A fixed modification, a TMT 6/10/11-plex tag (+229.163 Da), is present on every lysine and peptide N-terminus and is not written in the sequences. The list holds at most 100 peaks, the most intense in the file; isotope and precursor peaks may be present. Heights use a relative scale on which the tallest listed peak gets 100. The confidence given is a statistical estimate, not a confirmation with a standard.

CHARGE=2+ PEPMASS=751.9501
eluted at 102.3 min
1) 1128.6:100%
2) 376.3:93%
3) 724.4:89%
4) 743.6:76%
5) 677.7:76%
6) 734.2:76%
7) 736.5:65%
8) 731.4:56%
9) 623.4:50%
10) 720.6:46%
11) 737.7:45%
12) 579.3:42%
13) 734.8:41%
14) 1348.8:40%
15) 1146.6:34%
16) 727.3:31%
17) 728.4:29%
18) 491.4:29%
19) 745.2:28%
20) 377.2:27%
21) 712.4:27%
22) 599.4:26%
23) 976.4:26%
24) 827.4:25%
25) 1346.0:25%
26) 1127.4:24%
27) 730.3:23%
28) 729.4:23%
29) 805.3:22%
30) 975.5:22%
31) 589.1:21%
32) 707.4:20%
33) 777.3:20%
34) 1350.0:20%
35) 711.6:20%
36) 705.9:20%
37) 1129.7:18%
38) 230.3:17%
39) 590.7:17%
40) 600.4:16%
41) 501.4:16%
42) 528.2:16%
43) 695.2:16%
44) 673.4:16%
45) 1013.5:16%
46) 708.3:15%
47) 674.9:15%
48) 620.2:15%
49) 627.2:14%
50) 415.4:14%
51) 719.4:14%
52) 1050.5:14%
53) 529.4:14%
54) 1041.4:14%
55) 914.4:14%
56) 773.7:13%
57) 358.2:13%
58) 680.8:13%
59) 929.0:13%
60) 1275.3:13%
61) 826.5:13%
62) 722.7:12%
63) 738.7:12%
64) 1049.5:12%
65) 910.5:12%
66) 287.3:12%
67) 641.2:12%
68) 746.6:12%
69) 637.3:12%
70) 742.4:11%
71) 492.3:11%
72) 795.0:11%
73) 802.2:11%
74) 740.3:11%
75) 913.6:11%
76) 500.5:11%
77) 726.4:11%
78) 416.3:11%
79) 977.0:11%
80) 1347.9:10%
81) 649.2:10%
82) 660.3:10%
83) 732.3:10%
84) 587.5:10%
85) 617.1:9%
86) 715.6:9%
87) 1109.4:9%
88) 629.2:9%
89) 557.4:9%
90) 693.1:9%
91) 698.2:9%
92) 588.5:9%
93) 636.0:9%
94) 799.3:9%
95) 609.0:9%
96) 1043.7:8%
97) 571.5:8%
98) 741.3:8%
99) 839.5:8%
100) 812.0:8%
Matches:
- GAGIAQVSVDK (0.99)
Mods: only the fixed ones; Chemical formula: C60[13C]8H117N15[15N]2O20; Intensity explained: 18%; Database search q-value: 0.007; Measured neutral mass: 1501.886 Da
Explained peaks:
376.3: y1
677.7: y4
727.3: b6
491.4: y2
377.2: y1 13C
599.4: b5
975.5: y7
528.2: b4
415.4: b3
358.2: b2
826.5: b7
287.3: b1
492.3: y2 13C
913.6: b8
609.0: y10^2

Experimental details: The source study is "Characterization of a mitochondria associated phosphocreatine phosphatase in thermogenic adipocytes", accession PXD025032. Sample origin: Mus musculus. The digest was prepared with trypsin. MS2 spectra: CID, acquired on Orbitrap Fusion Lumos. Fragment m/z values are accurate only to about 0.5.